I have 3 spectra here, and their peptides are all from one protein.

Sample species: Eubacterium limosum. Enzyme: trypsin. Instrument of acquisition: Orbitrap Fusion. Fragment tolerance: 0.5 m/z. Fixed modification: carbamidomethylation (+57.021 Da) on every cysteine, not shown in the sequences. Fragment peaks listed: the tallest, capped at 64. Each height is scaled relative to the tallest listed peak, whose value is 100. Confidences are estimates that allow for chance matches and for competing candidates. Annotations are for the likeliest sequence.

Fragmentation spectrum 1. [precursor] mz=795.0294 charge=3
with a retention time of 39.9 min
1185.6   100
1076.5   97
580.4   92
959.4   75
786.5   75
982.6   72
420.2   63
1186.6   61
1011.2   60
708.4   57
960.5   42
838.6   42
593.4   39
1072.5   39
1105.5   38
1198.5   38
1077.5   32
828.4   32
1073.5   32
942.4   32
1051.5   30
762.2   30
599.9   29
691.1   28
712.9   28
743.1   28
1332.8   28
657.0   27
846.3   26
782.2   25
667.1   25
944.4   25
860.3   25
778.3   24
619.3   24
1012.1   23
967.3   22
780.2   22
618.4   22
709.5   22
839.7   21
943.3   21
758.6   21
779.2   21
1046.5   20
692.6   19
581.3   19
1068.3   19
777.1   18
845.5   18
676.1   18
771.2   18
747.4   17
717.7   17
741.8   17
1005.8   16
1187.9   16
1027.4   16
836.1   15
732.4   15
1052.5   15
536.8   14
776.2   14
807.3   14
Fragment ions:
y4	420.2
y5 +C	580.4
y6 +Q	708.4
y7 +V	807.3
y9 +DE	1051.5
y10 +F	1198.5
y10++	599.9
y12++ +LI	712.9
b6	747.4
b7 +L	860.3
b8 +V	959.4
b9 +L	1072.5
b10 +I	1185.6
b10++	593.4
b11 +F	1332.8
b11++	667.1
b14++ +DEV	838.6
b16++ +QC	982.6
b17++ +G	1011.2
b18++ +M	1076.5
y18-H2O++	1046.5
b8-NH3	942.4
y5 isotope	581.3
y6 isotope	709.5
b8-NH3 isotope	943.3
b8 isotope	960.5
y9 isotope	1052.5
b9 isotope	1073.5
b10 isotope	1186.6
Call: LCDDENLVLIFDEVQCGMGR 0.99

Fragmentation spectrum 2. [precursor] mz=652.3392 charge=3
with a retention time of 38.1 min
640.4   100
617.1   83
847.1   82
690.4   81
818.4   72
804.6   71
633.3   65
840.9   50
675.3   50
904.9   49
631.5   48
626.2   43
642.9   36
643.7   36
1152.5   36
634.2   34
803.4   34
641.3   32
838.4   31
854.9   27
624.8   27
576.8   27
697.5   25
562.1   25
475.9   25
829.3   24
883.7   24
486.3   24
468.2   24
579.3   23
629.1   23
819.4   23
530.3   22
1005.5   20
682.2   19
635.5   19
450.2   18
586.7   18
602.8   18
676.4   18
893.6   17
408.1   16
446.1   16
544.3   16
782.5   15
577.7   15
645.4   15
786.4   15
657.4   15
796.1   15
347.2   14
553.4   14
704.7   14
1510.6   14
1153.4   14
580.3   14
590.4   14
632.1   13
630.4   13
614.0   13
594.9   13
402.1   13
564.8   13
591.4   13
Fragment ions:
y3 +AEK	347.2
y4 +V	446.1
y6 +DE	690.4
y7 +L	803.4
y8++ +F	475.9
y11++ +GDG	590.4
y12++ +T	640.4
y13++ +I	697.5
y16++ +LSV	847.1
b6	675.3
b10	1005.5
b11 +F	1152.5
b11++	576.8
b12++ +L	633.3
b15++ +DEV	804.6
b16++ +A	840.9
b17++ +E	904.9
y7-NH3	786.4
b5-H2O	544.3
b6-H2O	657.4
b15-H2O++	796.1
b5 or y10++	562.1
b6 isotope	676.4
b11 isotope	1153.4
Call: YVLSVITGDGFLDEVAEK 0.99

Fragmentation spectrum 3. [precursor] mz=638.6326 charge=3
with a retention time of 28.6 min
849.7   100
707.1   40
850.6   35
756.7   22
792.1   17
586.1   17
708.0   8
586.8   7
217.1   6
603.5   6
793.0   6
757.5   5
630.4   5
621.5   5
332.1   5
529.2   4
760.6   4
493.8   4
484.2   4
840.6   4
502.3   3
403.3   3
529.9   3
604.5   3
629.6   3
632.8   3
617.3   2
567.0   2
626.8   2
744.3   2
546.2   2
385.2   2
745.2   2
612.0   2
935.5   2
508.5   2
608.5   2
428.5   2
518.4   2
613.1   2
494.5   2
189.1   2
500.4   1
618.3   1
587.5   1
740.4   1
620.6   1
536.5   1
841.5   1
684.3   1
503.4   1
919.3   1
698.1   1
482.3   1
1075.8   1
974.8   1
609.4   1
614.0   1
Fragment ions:
y8++	493.8
y9++ +A	529.2
y10++ +I	586.1
y12++ +EI	707.1
y13++ +V	756.7
y14++ +A	792.1
y15++ +D	849.7
b2 +SE	217.1
b3 +D	332.1
b4 +A	403.3
b5 +V	502.3
b7 +EI	744.3
b5-H2O	484.2
p-H2O+++	632.8
b5 isotope	503.4
Call: SEDAVEIIAMDHSFHGR 0.99

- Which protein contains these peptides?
  Acetylornithine aminotransferase (argD, A0AAC9QX44).

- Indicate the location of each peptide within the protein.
  SEDAVEIIAMDHSFHGR (126-142), LCDDENLVLIFDEVQCGMGR (213-232), YVLSVITGDGFLDEVAEK (295-312).

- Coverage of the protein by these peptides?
  In residues: 55 of 394, or 14%.